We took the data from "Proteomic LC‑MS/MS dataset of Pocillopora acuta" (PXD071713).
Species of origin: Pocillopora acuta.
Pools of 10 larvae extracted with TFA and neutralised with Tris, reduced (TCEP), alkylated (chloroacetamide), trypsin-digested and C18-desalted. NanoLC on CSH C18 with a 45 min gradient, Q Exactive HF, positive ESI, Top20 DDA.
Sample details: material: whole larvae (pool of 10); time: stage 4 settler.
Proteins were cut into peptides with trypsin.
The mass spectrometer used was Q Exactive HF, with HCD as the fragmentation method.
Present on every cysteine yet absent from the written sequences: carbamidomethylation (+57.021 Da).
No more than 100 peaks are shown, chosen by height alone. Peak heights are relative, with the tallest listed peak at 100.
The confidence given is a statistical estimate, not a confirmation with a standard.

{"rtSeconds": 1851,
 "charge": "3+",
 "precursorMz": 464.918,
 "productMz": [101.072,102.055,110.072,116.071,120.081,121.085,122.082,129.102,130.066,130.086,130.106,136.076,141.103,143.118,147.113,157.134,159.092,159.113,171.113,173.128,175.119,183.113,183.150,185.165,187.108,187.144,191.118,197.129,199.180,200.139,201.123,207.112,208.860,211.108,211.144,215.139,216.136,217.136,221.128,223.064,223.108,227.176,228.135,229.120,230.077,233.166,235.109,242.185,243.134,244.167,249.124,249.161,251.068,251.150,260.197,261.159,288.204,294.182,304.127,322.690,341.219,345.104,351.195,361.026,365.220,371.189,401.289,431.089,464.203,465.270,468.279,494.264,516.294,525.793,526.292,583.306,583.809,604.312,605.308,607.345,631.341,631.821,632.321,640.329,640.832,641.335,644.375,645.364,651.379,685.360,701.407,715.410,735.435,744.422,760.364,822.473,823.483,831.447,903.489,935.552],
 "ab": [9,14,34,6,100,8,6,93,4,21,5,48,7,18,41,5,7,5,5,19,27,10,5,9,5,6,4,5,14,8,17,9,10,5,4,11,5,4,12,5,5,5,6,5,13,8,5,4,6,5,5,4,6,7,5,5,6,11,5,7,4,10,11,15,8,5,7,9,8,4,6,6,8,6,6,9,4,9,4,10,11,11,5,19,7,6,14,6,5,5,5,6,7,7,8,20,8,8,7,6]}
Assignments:
147.113,y1 +K
294.182,y2 +F
365.220,y3 +A
183.113,y3(2+)
494.264,y4 +E
607.345,y5 +L
735.435,y6 +K
822.473,y7 +S
935.552,y8 +L
468.279,y8(2+)
525.793,y9(2+) +D
583.306,y10(2+) +D
640.329,y11(2+) +N
228.135,b2 +IN
129.102,y1-H2O
130.086,y1-NH3
631.821,y11-NH3(2+)
211.108,b2-NH3
200.139,a2
345.104,int NDD
102.055,immonium E
120.081,immonium F
121.085,immonium F isotope
130.106,y1-H2O isotope
526.292,y9(2+) isotope
583.809,y10(2+) isotope
632.321,y11-NH3(2+) isotope
640.832,y11(2+) isotope
641.335,y11(2+) 2nd isotope
823.483,y7 isotope
Best match: INDDLSKLEAFK - 0.99
Elemental formula: C62H101N15O21; Calculated monoisotopic mass: 1391.7296 Da; Bonds covered: 11 of 11; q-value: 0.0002